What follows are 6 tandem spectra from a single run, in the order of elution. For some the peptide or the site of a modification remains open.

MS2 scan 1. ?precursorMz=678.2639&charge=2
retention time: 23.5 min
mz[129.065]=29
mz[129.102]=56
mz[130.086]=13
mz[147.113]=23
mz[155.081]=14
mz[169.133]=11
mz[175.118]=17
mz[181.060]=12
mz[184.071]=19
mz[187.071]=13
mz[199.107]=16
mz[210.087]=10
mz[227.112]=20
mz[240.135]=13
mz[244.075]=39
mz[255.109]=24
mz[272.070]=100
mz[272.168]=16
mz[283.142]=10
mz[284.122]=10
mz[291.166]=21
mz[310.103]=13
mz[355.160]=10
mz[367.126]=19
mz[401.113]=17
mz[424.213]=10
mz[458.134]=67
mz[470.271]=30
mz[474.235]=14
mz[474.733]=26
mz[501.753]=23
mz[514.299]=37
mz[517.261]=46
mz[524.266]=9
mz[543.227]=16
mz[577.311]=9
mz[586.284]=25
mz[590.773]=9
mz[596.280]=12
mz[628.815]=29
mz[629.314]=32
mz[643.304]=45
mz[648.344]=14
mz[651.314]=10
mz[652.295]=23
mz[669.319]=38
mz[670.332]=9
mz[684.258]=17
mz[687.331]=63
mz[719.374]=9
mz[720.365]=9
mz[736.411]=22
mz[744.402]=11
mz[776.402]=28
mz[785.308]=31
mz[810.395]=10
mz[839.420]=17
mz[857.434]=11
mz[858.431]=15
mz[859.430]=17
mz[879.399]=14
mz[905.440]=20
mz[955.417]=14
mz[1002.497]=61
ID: [-17.0265]-QC[+57.0215]EGITS[+79.9663]PEGSK (99%)
Error: +1.5 ppm; Matched intensity: 38%; Precursor neutral mass: 1354.513 Da
Ions assigned:
m/z 129.102: y1-H2O+
m/z 130.086: y1-NH3+
m/z 147.113: y1+
m/z 244.075: a2+
m/z 272.070: b2+
m/z 284.122: internal-PEG
m/z 291.166: y3+
m/z 401.113: b3+
m/z 458.134: b4+
m/z 517.261: y5+
m/z 586.284: y6-H3PO4+
m/z 684.258: y6+
m/z 687.331: y7-H3PO4+
m/z 785.308: y7+
m/z 857.434: y9-H3PO4+
m/z 955.417: y9+

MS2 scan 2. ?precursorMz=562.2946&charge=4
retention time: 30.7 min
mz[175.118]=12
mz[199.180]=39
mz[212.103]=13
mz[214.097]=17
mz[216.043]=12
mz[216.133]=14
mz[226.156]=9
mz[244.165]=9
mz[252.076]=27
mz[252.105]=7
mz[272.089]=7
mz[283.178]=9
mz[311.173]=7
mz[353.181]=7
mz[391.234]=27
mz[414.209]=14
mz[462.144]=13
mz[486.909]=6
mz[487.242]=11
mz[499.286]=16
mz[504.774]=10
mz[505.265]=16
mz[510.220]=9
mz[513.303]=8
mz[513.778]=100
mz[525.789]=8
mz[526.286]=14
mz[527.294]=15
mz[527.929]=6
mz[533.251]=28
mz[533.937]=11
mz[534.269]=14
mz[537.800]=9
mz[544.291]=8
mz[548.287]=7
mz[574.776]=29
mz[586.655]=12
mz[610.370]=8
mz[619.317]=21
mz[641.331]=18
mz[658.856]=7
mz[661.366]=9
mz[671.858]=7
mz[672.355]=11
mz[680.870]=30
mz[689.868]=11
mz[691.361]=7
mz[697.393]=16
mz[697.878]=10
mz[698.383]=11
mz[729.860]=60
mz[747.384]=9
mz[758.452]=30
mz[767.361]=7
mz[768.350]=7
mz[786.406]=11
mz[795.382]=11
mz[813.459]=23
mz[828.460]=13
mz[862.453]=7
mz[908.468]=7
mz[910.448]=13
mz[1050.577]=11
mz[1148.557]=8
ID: RQELLEKES[+79.9663]PKPKPDPFK (90%)
Error: -0.7 ppm; Matched intensity: 26%; Precursor neutral mass: 2245.149 Da
Ions assigned:
m/z 391.234: y3+
m/z 414.209: b3+
m/z 504.774: b8-H2O++
m/z 505.265: b8-NH3++
m/z 513.778: b8++
m/z 527.294: b4+
m/z 537.800: parent-H3PO4++++
m/z 548.287: b9-H3PO4++
m/z 619.317: b15+++
m/z 795.382: y13-NH3++
m/z 828.460: y7+
m/z 908.468: y15-NH3++

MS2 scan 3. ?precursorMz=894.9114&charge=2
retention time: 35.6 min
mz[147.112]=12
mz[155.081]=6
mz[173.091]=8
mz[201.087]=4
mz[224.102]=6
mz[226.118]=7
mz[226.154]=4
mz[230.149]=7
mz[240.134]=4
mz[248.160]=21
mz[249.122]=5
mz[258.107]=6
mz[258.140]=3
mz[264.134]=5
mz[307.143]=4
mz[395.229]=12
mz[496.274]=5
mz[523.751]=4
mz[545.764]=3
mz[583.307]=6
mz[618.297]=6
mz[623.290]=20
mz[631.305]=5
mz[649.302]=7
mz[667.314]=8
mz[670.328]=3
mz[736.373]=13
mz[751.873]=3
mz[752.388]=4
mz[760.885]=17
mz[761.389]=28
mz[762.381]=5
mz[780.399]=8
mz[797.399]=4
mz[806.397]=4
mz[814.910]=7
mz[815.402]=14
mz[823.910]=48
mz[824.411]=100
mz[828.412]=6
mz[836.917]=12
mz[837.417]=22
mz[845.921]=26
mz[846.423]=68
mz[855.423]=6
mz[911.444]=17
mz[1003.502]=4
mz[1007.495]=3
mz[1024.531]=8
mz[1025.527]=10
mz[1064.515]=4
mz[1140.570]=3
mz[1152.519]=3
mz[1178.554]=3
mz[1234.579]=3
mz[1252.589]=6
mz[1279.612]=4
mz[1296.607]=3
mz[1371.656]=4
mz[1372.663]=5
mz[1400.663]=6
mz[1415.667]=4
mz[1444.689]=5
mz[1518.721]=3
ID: TS[+79.9663]PGRADLPGSSSTFTK (60%); else T[+79.9663]SPGRADLPGSSSTFTK (35%)
Precursor neutral mass: 1787.808 Da
Ions assigned under the best match:
m/z 147.112: y1+
m/z 230.149: y2-H2O+
m/z 248.160: y2+
m/z 395.229: y3+
m/z 496.274: y4+
m/z 583.307: y5+
m/z 667.314: b7-H3PO4+
m/z 751.873: y15-H2O++
m/z 760.885: y15++
m/z 761.389: y15++ 13C
m/z 780.399: b8-H3PO4+
m/z 845.921: parent-H3PO4++
m/z 911.444: y9+
m/z 1007.495: y10-NH3+
m/z 1024.531: y10+
m/z 1025.527: y10+ 13C
m/z 1296.607: b14-H3PO4+

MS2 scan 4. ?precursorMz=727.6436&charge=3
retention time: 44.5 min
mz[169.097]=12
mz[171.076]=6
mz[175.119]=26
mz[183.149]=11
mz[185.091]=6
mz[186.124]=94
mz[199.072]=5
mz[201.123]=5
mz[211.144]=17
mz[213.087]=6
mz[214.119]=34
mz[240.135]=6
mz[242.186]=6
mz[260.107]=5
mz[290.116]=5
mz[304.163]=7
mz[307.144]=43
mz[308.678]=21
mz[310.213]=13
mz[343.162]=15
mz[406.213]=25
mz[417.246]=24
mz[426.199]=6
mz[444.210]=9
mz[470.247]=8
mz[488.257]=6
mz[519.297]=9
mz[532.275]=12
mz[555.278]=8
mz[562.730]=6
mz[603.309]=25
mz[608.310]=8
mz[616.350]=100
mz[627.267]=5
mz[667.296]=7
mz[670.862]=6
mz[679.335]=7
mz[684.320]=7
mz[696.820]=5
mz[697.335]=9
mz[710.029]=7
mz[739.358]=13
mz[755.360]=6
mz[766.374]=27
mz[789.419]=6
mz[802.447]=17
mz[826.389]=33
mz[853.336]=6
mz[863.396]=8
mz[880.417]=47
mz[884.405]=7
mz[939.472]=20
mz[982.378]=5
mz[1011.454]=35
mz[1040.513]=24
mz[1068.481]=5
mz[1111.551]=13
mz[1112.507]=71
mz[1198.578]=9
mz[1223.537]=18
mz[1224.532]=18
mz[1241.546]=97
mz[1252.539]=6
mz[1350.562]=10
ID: LKEDS[+79.9663]EAES[+79.9663]TESVPLVC[+57.0215]K (55%); else LKEDS[+79.9663]EAEST[+79.9663]ESVPLVC[+57.0215]K (40%)
Precursor neutral mass: 2179.909 Da
Ions assigned under the best match:
m/z 242.186: b2+
m/z 290.116: y2-NH3+
m/z 307.144: y2+
m/z 308.678: y5++
m/z 310.213: internal-VPL
m/z 406.213: y3+
m/z 470.247: internal-PLVC[+57.0215]
m/z 519.297: y4+
m/z 555.278: b5-H3PO4+
m/z 616.350: y5+
m/z 684.320: b6-H3PO4+
m/z 755.360: b7-H3PO4+
m/z 802.447: y7+
m/z 853.336: b7+
m/z 884.405: b8-H3PO4+
m/z 982.378: b8+
Apparently also in the isolation window: NVETMNYADIER, 2+, precursor 727.83. Ions: y1+ 175.119, b2+ 214.119, y2+ 304.163, b3+ 343.162, y3+ 417.246, b4+ 444.210, y4+ 532.275, y5+ 603.309, y6+ 766.374, y7+ 880.417, y8+ 1011.454, y9+ 1112.507, y10+ 1241.546

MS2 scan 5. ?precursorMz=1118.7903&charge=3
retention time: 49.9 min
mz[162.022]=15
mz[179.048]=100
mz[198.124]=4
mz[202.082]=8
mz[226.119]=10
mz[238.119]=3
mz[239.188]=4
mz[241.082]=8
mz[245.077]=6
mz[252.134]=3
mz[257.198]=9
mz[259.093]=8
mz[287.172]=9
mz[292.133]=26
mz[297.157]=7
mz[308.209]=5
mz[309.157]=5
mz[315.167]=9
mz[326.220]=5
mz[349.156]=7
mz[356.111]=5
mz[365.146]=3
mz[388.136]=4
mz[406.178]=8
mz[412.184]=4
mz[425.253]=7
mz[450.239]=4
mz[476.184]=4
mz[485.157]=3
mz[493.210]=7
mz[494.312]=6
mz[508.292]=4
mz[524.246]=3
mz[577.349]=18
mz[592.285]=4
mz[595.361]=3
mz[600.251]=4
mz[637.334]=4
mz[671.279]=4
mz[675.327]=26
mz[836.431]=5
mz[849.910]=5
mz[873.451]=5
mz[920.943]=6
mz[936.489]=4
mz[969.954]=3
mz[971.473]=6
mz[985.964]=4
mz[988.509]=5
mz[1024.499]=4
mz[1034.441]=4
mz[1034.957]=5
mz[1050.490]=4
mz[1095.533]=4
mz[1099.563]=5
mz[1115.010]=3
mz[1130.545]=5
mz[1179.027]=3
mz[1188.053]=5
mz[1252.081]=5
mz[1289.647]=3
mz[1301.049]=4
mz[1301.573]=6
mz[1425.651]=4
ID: KKS[+79.9663]PAT[+79.9663]PQAKPDGAAGMAAEEEEDEYSGGLC[+57.0215] (99%)
Error: -0.5 ppm; Matched intensity: 65%; Precursor neutral mass: 3353.349 Da
Ions assigned:
m/z 179.048: y1+
m/z 198.124: internal-PQ-CO
m/z 202.082: internal-SGG
m/z 226.119: internal-PQ
m/z 239.188: b2-H2O+
m/z 241.082: internal-EE-H2O
m/z 245.077: internal-ED
m/z 257.198: b2+
m/z 259.093: internal-EE
m/z 292.133: y2+
m/z 297.157: internal-PQA
m/z 315.167: internal-SGGL
m/z 326.220: b3-H3PO4+
m/z 349.156: y3+
m/z 365.146: internal-YSGG
m/z 388.136: internal-EEE
m/z 406.178: y4+
m/z 412.184: internal-PDGAA
m/z 425.253: internal-PQAK
m/z 493.210: y5+
m/z 494.312: b5-H3PO4+
m/z 592.285: b5+
m/z 637.334: internal-PQAKPD
m/z 675.327: b6-H3PO4+
m/z 849.910: b17-H3PO4++
m/z 920.943: b19-H3PO4++
m/z 971.473: b9-H3PO4+
m/z 1034.441: b20++
m/z 1099.563: b10-H3PO4+
m/z 1179.027: b23-H3PO4++
m/z 1301.049: b25-H3PO4++

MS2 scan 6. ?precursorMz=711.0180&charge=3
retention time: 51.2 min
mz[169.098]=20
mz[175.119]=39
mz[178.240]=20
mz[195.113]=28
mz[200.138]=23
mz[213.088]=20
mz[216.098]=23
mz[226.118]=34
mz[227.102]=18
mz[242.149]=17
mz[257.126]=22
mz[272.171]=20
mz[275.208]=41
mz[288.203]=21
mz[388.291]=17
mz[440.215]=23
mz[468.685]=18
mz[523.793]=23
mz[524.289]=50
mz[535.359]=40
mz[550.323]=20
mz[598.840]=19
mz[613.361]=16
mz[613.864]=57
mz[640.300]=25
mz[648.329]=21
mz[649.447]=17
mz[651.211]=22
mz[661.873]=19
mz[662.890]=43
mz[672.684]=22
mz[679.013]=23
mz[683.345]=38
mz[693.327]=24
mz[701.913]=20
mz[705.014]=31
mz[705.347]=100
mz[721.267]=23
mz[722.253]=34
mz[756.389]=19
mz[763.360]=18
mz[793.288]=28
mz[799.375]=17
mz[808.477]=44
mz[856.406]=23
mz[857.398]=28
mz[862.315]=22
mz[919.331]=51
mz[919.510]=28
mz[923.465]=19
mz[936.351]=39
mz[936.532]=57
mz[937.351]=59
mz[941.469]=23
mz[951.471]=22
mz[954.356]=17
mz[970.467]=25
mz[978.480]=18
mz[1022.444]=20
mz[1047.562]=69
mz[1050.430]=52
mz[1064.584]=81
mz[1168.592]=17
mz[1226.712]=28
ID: QRSS[+79.9663]EAASGIQQC[+57.0215]LFLKK (55%); else QRS[+79.9663]SEAASGIQQC[+57.0215]LFLKK (40%)
Precursor neutral mass: 2130.032 Da
Ions assigned under the best match:
m/z 216.098: internal-ASG
m/z 242.149: internal-IQ
m/z 257.126: internal-QQ
m/z 275.208: y2+
m/z 388.291: y3+
m/z 468.685: b9-H2O++
m/z 524.289: y8-NH3++
m/z 535.359: y4+
m/z 651.211: b5-NH3+
m/z 705.014: parent-H2O+++
m/z 705.347: parent-NH3+++
m/z 721.267: b6-H2O+
m/z 722.253: b6-NH3+
m/z 793.288: b7-NH3+
m/z 799.375: b8-H3PO4+
m/z 808.477: y6+
m/z 919.510: y7-NH3+
m/z 936.351: b9-H2O+
m/z 936.532: y7+
m/z 937.351: b9-NH3+
m/z 954.356: b9+
m/z 1047.562: y8-NH3+
m/z 1050.430: b10-NH3+
m/z 1064.584: y8+

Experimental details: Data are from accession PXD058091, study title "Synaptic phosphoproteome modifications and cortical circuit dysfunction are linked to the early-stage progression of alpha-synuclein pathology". The sample is from Mus musculus. Conditions of this sample: strain: C57; material: sensorimotor cortex homogenate; treatment: alpha-synuclein preformed fibrils; time: 3 months post-injection; extract: phosphopeptide enrichment (PolyMAC). Peptides were generated by digestion with trypsin. Spectra were recorded on Orbitrap Fusion Lumos using HCD fragmentation.